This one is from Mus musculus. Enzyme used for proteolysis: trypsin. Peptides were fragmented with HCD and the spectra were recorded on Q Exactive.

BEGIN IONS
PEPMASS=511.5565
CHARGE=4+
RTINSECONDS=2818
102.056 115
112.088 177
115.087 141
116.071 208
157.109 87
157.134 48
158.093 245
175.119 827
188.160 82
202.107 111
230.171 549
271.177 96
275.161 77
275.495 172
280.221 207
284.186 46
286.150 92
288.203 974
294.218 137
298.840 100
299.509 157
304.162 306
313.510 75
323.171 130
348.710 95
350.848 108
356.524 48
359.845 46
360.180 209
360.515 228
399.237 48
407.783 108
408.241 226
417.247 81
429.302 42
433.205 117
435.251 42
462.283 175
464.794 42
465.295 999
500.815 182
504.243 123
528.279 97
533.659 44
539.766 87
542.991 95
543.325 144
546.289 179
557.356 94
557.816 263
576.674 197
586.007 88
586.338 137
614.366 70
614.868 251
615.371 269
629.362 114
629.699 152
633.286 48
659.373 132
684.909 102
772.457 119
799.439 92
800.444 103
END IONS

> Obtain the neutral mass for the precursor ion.
2042.197 Da, the result of (m/z minus 1.00728) times 4.

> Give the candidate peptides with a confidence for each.
#1 [TMT6plex]-K[TMT6plex]LNDALDRLEELR, probability 99%

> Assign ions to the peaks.
102.056 is imm(E), 112.088 is imm(R-NH3), 157.109 is y1-H2O, 158.093 is y1-NH3, 175.119 is y1, 230.171 is intact tag, 271.177 is y2-NH3, 288.203 is y2, 294.218 is b1²⁺, 399.237 is y3-H2O, 407.783 is b3²⁺, 408.241 is y6²⁺, 417.247 is y3, 462.283 is b8³⁺, 465.295 is b4²⁺, 500.815 is b5²⁺, 528.279 is y4-H2O, 542.991 is b10³⁺, 543.325 is b10³⁺+i, 546.289 is y4, 557.356 is b6²⁺, 557.816 is y9²⁺, 586.007 is b11³⁺, 586.338 is b11³⁺+i, 614.868 is b7²⁺, 615.371 is b7²⁺+i, 659.373 is y5

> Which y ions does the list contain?
y1, y2, y3, y4, y5, y6 and y9.

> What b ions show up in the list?
b1, b3, b4, b5, b6, b7, b8, b10 and b11.

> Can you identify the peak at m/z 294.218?
Ion b1²⁺ is the peak at m/z 294.218: the first residue (K), charge 2+.